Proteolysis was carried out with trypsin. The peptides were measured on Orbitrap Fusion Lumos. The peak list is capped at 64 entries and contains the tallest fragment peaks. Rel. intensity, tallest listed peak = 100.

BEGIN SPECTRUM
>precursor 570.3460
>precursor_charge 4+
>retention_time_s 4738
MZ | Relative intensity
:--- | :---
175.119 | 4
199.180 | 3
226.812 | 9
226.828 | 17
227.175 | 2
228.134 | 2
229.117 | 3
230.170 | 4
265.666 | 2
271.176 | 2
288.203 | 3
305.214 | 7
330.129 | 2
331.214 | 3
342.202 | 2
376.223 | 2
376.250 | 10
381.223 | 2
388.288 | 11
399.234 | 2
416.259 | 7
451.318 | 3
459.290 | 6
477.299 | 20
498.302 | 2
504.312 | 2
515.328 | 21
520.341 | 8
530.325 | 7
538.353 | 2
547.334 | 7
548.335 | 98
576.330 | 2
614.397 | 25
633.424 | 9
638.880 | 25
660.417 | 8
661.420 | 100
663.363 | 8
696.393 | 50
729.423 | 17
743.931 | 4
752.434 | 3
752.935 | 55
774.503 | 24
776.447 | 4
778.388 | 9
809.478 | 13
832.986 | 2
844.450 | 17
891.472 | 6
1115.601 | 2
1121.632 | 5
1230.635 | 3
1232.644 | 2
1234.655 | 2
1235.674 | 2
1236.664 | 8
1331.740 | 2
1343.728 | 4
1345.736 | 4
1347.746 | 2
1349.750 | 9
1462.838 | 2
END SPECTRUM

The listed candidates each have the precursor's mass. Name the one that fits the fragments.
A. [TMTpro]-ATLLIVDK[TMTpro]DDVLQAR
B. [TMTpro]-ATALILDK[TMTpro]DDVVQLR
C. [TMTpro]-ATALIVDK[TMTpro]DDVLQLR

Selected: B, [TMTpro]-ATALILDK[TMTpro]DDVVQLR.

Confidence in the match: 99%
Fragment assignments:
175.119,y1
199.180,internal LI-CO
227.175,internal LI
228.134,internal VQ
229.117,internal LD
271.176,y2-NH3
288.203,y2
305.214,intact tag
330.129,internal DDV
342.202,internal ILD
376.250,b1
399.234,y3-NH3
416.259,y3
459.290,b2-H2O
477.299,b2
498.302,y4-NH3
515.328,y4
520.341,a3
530.325,b3-H2O
548.335,b3
614.397,y5
633.424,a4
638.880,y8 2+
661.420,b4
663.363,internal DK[TMTpro]D
696.393,y9 2+
729.423,y6
743.931,y10-H2O 2+
752.935,y10 2+
774.503,b5
776.447,internal LDK[TMTpro]D
778.388,internal DK[TMTpro]DD
809.478,y11 2+
832.986,b10 2+
844.450,y7